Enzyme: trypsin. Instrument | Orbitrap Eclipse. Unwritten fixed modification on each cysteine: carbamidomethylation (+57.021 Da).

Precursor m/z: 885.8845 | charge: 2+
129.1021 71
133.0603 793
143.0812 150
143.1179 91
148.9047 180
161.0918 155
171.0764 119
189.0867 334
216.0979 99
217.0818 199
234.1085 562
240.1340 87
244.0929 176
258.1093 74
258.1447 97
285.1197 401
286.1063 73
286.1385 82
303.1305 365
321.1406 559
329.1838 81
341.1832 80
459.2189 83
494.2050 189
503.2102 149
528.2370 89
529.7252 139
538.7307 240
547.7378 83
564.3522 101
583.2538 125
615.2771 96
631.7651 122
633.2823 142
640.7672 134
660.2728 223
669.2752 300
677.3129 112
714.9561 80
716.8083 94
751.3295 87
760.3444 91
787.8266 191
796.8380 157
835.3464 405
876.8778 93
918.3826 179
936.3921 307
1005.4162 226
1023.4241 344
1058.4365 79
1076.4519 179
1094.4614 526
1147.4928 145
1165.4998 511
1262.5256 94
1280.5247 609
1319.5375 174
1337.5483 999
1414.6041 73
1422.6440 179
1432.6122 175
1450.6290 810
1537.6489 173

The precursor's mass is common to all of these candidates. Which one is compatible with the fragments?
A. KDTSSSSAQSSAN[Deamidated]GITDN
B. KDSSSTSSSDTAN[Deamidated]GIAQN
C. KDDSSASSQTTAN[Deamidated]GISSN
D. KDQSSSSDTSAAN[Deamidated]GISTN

Final answer: D, KDQSSSSDTSAAN[Deamidated]GISTN.

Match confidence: very strong
Annotated peaks: y1 at 133.0603, int. AA at 143.0812, int. TS-28 at 161.0918, int. TS-18 at 171.0764, int. TS at 189.0867, y2-18 at 216.0979, y2-17 at 217.0818, y2 at 234.1085, int. GIS-18 at 240.1340, int. DQ at 244.0929, int. AAN[Deamidated] at 258.1093, int. GIS at 258.1447, int. N[Deamidated]GI at 286.1385, y3-18 at 303.1305, y3 at 321.1406, b4 at 459.2189, b10-18^2+ at 503.2102, b5-18 at 528.2370, b11-18^2+ at 538.7307, b11^2+ at 547.7378, b12^2+ at 583.2538, b6-18 at 615.2771, b13-18^2+ at 631.7651, b6 at 633.2823, b13^2+ at 640.7672, b14^2+ at 669.2752, y7 at 677.3129, b15-18^2+ at 716.8083, b8 at 835.3464, prec-18^2+ at 876.8778, b9-18 at 918.3826, b9 at 936.3921, b10-18 at 1005.4162, b10 at 1023.4241, b11-18 at 1076.4519, b11 at 1094.4614, b12-18 at 1147.4928, b12 at 1165.4998, b13-18 at 1262.5256, b13 at 1280.5247, b14-18 at 1319.5375, b14 at 1337.5483, a15 at 1422.6440, b15-18 at 1432.6122, b15 at 1450.6290, b16 at 1537.6489